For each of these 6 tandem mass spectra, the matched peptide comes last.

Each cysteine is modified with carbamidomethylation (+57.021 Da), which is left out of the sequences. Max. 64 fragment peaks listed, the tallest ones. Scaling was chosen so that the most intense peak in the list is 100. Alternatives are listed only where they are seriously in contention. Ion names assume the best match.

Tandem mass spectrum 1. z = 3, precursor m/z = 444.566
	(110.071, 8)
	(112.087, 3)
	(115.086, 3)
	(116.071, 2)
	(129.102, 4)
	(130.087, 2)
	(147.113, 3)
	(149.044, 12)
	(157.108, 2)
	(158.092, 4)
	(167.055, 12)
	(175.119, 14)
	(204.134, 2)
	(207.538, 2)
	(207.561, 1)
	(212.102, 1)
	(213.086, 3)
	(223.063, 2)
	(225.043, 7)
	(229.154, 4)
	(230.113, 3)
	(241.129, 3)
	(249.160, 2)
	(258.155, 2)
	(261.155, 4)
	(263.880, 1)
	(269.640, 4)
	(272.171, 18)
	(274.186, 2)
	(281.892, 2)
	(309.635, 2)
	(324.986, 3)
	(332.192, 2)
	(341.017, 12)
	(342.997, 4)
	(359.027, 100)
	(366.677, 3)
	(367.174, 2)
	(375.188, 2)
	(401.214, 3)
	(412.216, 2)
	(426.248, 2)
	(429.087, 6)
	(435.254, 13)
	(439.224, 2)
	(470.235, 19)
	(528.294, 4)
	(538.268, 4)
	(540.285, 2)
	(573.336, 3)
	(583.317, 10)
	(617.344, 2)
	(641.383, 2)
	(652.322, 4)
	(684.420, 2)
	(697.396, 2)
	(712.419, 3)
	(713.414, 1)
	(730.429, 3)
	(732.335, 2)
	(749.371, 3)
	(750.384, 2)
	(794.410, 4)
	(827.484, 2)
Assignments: 175.119 y1 +R, 272.171 y2 +P, 401.214 y3 +E, 538.268 y4 +H, 269.640 y4 2+, 749.371 y6 +PN, 375.188 y6 2+, 258.155 b2 +TR, 470.235 b4 +PD, 583.317 b5 +L, 794.410 b7 +PN, 157.108 y1-H2O, 158.092 y1-NH3, 732.335 y6-NH3, 366.677 y6-NH3 2+, 241.129 b2-NH3, 110.071 imm H, 112.087 imm R-NH3
Ranked matches:
- TRPDLPNHEPR, probability 99%
Modified residues: none; Calculated monoisotopic mass: 1330.6742 Da

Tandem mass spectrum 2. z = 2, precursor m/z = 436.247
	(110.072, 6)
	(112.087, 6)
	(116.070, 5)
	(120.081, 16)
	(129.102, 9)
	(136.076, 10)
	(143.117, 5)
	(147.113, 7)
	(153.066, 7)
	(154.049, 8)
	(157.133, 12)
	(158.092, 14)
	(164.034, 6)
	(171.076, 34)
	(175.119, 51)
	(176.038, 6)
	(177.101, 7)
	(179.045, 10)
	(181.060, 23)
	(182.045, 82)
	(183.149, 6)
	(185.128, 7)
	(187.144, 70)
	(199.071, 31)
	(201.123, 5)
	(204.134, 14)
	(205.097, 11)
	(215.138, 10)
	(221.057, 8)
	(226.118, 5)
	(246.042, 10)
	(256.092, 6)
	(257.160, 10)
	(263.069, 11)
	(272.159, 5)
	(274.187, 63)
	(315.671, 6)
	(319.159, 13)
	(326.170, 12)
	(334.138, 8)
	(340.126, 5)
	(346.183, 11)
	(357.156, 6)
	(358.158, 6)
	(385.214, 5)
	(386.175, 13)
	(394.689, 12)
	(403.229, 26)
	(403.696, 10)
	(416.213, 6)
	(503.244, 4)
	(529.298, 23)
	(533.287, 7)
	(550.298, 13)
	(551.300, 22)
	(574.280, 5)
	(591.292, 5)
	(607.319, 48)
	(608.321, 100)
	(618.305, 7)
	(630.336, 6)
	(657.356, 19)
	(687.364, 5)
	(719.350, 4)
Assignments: 147.113 y1 +K, 204.134 y2 +G, 319.159 y3 +D, 416.213 y4 +P, 503.244 y5 +S, 574.280 y6 +A, 687.364 y7 +L, 185.128 b2 +AL, 129.102 y1-H2O, 157.133 a2
Ranked matches:
- ALLASPDGK, probability 90%
Modified residues: none; Calculated monoisotopic mass: 870.4811 Da

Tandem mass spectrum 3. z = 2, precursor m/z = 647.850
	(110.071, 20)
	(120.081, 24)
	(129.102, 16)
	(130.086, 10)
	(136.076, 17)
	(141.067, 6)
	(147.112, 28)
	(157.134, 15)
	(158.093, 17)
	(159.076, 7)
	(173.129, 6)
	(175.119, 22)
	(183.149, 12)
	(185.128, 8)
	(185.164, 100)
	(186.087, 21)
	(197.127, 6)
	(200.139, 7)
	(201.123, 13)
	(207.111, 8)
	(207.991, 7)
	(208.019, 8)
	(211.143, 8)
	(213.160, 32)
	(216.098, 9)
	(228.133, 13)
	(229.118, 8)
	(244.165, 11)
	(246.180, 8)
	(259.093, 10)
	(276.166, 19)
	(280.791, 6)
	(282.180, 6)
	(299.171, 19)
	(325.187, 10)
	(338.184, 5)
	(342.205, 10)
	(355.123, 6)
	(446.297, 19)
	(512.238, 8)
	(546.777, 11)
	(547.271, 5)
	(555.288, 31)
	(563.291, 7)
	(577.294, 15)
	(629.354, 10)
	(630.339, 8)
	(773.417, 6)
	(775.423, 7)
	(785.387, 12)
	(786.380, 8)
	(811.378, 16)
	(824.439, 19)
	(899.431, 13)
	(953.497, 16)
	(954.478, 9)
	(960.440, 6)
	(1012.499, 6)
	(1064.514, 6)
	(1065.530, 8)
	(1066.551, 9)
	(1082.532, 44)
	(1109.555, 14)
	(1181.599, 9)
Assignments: 147.112 y1 +K, 246.180 y2 +V, 446.297 y4 +SI, 824.439 y7 +NTY, 953.497 y8 +E, 1082.532 y9 +E, 1181.599 y10 +V, 213.160 b2 +IV, 342.205 b3 +E, 129.102 y1-H2O, 130.086 y1-NH3, 1064.514 y9-H2O, 185.164 a2, 136.076 imm Y
Ranked matches:
- IVEENTYSIVK, probability 99%
Modified residues: none; Calculated monoisotopic mass: 1293.6816 Da

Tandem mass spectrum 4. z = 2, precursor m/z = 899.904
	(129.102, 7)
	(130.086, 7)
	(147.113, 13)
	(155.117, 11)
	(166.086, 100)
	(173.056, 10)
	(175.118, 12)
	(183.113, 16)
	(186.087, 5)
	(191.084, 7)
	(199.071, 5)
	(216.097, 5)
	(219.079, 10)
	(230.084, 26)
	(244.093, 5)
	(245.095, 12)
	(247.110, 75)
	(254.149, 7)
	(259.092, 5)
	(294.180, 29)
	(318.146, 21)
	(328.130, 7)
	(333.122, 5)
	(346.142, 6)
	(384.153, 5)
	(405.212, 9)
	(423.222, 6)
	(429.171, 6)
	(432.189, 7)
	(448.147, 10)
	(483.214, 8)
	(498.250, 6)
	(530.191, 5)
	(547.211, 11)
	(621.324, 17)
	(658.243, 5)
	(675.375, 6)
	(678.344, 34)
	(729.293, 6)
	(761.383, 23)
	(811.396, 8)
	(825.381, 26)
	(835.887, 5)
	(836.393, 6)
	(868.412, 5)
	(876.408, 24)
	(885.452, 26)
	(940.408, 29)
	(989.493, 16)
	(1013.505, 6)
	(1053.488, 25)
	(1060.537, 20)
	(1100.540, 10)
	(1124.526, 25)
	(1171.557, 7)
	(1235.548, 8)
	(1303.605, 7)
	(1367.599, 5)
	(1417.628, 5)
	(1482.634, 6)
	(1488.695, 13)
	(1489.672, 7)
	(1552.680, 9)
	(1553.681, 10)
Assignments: 147.113 y1 +K, 294.180 y2 +F, 423.222 y3 +E, 621.324 y5 +PT, 678.344 y6 +G, 825.381 y7 +M[Oxidation], 940.408 y8 +D, 1053.488 y9 +L, 1124.526 y10 +A, 1367.599 y12 +DQ, 1552.680 y14 +AN, 247.110 b2 +VM[Oxidation], 318.146 b3 +A, 432.189 b4 +N, 547.211 b5 +D, 129.102 y1-H2O, 130.086 y1-NH3, 405.212 y3-H2O, 761.383 y7-CH4SO, 876.408 y8-CH4SO, 989.493 y9-CH4SO, 1235.548 y11-NH3, 1303.605 y12-CH4SO, 1488.695 y14-CH4SO, 183.113 b2-CH4SO, 254.149 b3-CH4SO, 530.191 b5-NH3, 658.243 b6-NH3, 729.293 b7-NH3, 186.087 int AN, 191.084 int M[Oxidation]A-CO, 216.097 int DQ-CO, 219.079 int M[Oxidation]A, 244.093 int DQ, 333.122 int M[Oxidation]AN, 429.171 int ANDQ, 448.147 int M[Oxidation]AND, 1553.681 y14 isotope
Ranked matches:
- VM[Oxidation]ANDQALDM[Oxidation]GPTEFK, probability 99%
Modified residues: oxidation on M2 and oxidation on M10; Calculated monoisotopic mass: 1797.7913 Da

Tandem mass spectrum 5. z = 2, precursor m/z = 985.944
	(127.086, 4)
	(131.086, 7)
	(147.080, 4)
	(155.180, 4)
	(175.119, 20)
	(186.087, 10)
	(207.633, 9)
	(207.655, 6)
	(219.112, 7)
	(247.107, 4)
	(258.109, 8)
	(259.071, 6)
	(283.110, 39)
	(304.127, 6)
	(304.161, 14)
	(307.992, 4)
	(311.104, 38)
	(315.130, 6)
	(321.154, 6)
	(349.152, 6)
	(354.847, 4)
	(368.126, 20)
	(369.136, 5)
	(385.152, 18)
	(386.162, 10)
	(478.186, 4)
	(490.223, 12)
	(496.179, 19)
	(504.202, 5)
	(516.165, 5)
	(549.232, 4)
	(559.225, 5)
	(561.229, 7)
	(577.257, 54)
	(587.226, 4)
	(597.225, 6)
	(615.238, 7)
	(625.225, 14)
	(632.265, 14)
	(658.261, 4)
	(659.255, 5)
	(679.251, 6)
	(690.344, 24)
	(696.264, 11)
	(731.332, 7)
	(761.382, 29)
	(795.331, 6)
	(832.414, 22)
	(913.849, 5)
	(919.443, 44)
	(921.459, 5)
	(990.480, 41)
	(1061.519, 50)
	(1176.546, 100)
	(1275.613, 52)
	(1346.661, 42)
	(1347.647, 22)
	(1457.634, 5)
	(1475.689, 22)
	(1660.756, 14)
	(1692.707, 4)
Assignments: 175.119 y1 +R, 304.161 y2 +E, 490.223 y4 +GE, 577.257 y5 +S, 690.344 y6 +I, 761.382 y7 +A, 832.414 y8 +A, 919.443 y9 +S, 990.480 y10 +A, 1061.519 y11 +A, 1176.546 y12 +D, 1275.613 y13 +V, 1346.661 y14 +A, 1475.689 y15 +E, 1660.756 y17 +GQ, 311.104 b2 +M[Oxidation]Y, 368.126 b3 +G, 496.179 b4 +Q, 625.225 b5 +E, 696.264 b6 +A, 795.331 b7 +V, 247.107 b2-CH4SO, 304.127 b3-CH4SO, 561.229 b5-CH4SO, 632.265 b6-CH4SO, 731.332 b7-CH4SO, 283.110 a2, 186.087 int GQ, 258.109 int QE, 315.130 int GQE, 349.152 int YGQ
Ranked matches:
- M[Oxidation]YGQEAVDAASAAISGEER, probability 99%
Modified residues: oxidation on M1; Calculated monoisotopic mass: 1969.8687 Da

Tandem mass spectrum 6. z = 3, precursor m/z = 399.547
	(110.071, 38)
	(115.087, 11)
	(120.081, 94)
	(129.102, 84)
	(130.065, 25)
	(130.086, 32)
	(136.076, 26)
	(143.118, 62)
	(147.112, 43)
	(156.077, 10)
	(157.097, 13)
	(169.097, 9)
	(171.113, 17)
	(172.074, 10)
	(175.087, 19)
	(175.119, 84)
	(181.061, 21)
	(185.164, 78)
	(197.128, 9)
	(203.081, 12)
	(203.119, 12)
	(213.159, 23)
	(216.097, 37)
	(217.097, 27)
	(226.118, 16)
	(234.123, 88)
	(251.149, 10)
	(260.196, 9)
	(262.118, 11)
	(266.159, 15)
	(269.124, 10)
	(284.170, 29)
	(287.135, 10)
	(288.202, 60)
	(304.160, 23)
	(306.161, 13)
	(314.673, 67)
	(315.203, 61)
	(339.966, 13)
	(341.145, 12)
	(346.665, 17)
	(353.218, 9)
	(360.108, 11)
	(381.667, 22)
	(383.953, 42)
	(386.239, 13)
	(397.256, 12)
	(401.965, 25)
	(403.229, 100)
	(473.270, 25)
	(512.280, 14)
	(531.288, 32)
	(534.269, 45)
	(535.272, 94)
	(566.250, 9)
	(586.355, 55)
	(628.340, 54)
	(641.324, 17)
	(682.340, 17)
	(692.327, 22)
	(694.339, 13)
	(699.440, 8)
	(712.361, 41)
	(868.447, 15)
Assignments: 147.112 y1 +K, 284.170 y2 +H, 397.256 y3 +L, 512.280 y4 +D, 641.324 y5 +E, 712.361 y6 +A, 868.447 y8 +GV, 216.097 b2 +SQ, 129.102 y1-H2O, 130.086 y1-NH3, 266.159 y2-H2O, 110.071 imm H
Ranked matches:
- SQLGVAEDLHK, probability 90%
Modified residues: none; Calculated monoisotopic mass: 1195.6197 Da

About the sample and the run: The peptides result from digestion with trypsin. The fragmentation method was HCD, and the measurements were made on Q Exactive.